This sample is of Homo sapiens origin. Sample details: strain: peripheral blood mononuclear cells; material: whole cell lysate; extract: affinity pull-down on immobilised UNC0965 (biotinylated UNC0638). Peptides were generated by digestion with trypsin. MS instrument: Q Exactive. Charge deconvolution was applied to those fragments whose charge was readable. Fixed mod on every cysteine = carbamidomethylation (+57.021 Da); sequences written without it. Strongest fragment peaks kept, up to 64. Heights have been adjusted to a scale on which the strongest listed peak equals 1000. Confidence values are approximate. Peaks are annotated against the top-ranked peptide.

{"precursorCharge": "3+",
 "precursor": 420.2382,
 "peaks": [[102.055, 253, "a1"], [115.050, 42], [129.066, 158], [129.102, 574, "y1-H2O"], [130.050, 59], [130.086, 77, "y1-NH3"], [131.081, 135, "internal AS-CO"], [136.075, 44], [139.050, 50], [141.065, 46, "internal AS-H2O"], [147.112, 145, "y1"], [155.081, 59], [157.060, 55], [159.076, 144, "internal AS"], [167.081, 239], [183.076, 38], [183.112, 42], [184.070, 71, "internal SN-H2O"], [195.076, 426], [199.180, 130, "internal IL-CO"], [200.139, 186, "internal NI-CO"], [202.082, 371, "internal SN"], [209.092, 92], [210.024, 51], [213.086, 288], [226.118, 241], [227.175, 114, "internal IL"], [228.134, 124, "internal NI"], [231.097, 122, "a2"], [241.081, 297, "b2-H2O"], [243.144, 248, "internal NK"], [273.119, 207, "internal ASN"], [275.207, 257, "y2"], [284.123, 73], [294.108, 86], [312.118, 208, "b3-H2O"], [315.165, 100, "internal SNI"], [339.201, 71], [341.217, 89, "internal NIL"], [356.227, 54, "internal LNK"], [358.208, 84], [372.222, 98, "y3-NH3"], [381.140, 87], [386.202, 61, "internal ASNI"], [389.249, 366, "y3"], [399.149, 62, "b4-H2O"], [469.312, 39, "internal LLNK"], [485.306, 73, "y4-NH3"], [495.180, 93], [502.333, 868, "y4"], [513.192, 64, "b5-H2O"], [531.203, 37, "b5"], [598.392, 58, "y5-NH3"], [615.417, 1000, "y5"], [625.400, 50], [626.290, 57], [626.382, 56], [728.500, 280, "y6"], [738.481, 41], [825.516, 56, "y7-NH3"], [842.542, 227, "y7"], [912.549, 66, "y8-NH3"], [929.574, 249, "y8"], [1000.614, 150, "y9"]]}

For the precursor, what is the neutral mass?
1257.693 Da, from (m/z − 1.00728) × 3.

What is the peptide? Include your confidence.
  EEASNILLNKK (99%)

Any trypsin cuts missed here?
Number missed: 1, directly after K10.